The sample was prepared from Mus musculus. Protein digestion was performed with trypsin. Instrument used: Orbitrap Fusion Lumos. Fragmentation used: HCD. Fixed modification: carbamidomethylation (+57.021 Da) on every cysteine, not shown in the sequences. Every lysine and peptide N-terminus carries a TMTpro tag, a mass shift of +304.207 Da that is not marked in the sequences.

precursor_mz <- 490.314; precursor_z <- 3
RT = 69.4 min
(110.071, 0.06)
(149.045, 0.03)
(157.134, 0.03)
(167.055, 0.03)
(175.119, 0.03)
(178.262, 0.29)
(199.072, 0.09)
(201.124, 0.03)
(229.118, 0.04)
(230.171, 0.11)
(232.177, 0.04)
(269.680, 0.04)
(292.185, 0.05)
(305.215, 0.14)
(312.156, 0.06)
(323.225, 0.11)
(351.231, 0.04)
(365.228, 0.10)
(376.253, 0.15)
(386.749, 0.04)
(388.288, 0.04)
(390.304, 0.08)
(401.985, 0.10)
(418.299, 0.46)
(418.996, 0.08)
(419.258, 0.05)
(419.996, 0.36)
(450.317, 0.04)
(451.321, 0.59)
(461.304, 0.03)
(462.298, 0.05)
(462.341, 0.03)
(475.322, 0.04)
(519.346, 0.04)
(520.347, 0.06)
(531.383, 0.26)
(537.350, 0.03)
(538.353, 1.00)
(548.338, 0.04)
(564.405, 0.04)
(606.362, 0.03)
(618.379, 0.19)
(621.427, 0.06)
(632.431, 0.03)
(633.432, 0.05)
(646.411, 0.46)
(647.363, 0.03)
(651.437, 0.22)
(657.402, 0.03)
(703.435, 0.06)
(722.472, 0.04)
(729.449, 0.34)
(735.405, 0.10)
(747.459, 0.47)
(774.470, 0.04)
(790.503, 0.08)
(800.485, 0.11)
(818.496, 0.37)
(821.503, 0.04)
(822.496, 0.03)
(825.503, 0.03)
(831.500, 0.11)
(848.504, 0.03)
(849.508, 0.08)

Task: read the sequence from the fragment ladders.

Precursor neutral mass is 1467.920 Da (m/z 490.314, charge state 3+).

For the y series, read from the C-terminus and start from water plus a proton (19.018):
y1 451.321: +432.303 = K(+304.21)
y2 538.353: +87.032 = S
y3 651.437: +113.084 = L/I
y4 722.472: +71.035 = A
Remainder from the last y ion to MH+: 746.46 = an open gap

b ions, from the N-terminus, starting at a proton (1.007):
b1 418.299: +417.292 = L/I with the terminal +304.21
b2 531.383: +113.084 = L/I
b3 646.411: +115.028 = D
b4 747.459: +101.048 = T
b5 818.496: +71.037 = A
Gap from the last b ion to MH+ - H2O: 632.42 = an open gap

The matched peptide reads ILDTALSK and has a calculated mass of 1467.916 Da. Note that the steps do not separate L from I.

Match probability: 99%
Explained peaks:
538.353  y2+
451.321  y1+
747.459  b4+
646.411  b3+
418.299  b1+
818.496  b5+
729.449  b4-H2O+
531.383  b2+
651.437  y3+
305.215  tag ion
800.485  b5-H2O+
390.304  a1+
790.503  a5+
520.347  y2-H2O+
633.432  y3-H2O+
229.118  int(LD)
722.472  y4+
269.680  y2++
201.124  int(LS)